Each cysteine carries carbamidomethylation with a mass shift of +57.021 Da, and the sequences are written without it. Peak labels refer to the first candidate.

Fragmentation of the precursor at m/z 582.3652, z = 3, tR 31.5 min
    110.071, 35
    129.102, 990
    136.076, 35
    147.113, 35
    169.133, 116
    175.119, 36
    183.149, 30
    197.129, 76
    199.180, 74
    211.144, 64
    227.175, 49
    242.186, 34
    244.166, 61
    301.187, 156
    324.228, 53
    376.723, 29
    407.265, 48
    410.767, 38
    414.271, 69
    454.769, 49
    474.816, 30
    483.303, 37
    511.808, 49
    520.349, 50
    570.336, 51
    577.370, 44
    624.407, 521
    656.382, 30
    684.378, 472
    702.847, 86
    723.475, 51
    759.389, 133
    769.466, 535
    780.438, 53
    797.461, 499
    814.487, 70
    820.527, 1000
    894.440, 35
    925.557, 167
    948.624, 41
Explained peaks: 147.113 y1 +K, 244.166 y2 +P, 301.187 y3 +G, 414.271 y4 +I, 624.407 y6 +PL, 723.475 y7 +V, 820.527 y8 +P, 410.767 y8^2, 948.624 y9 +K, 474.816 y9^2, 483.303 b4, 570.336 b5 +S, 684.378 b6 +N, 797.461 b7 +L, 925.557 b8 +K, 511.808 b9^2 +P, 129.102 y1-18, 780.438 b7-17, 454.769 b8-17^2, 656.382 a6, 769.466 a7, 169.133 int(PV-28), 183.149 int(PL-28), 197.129 int(PV), 199.180 int(LI-28), 211.144 int(PL), 227.175 int(LI), 242.186 int(LK), 324.228 int(PLI), 407.265 int(PVPL), 520.349 int(PVPLI), 577.370 int(PVPLIG)
Peptide call: LRNVSNLKPVPLIGPK
Estimated confidence: 0.99
Other possibilities: n/a
Precursor mass error: +0.8 ppm
Share of listed intensity explained: 92%
Cleavages seen: 11 of 15
Protein's organism: Homo sapiens
Neutral mass: 1744.074 Da
Stretches of unproven order: L1-V4, P11-L12

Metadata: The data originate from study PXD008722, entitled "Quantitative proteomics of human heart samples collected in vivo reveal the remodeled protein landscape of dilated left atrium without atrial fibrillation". The sample is from Homo sapiens. Conditions of this sample: material: right atrium biopsy; clinical group: mitral valve regurgitation; fraction: 8. The protease here was trypsin. Tandem mass spectra were obtained on Q Exactive by means of HCD fragmentation.